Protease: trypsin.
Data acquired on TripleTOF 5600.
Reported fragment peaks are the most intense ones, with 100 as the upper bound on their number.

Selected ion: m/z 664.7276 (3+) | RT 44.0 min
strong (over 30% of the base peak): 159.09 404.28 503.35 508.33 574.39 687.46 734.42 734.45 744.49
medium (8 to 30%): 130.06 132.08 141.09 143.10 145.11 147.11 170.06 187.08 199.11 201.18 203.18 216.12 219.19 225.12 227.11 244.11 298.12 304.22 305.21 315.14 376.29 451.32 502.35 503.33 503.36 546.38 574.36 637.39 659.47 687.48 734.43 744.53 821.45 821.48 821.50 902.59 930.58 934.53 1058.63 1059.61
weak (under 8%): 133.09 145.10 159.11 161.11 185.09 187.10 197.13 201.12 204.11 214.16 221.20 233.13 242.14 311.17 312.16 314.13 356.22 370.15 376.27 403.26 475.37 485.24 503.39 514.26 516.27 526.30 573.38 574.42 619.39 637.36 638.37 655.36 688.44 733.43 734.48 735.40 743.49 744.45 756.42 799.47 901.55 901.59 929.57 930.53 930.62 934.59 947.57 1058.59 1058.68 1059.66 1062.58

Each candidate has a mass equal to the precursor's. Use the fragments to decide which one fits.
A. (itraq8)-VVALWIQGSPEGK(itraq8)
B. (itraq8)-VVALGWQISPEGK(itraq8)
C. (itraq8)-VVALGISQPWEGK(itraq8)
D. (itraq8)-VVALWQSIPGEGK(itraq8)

B, i.e. (itraq8)-VVALGWQISPEGK(itraq8). b and y ions matched: 9 for A, 14 for B, 8 for C and 7 for D.

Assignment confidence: 99%
Explained peaks: {"159.09": "imm. W", "185.09": "int SP", "201.12": "int IS", "216.12": "int GW-CO", "244.11": "int GW", "305.21": "cleaved tag", "315.14": "int WQ", "376.29": "a1", "404.28": "b1", "451.32": "y1", "475.37": "a2", "503.35": "b2", "508.33": "y2", "546.38": "a3", "574.39": "b3", "619.39": "y3-H2O", "637.39": "y3", "687.48": "b4", "734.43": "y4", "744.49": "b5", "821.48": "y5", "902.59": "a6", "930.58": "b6", "934.53": "y6", "1058.63": "b7", "1062.58": "y7"}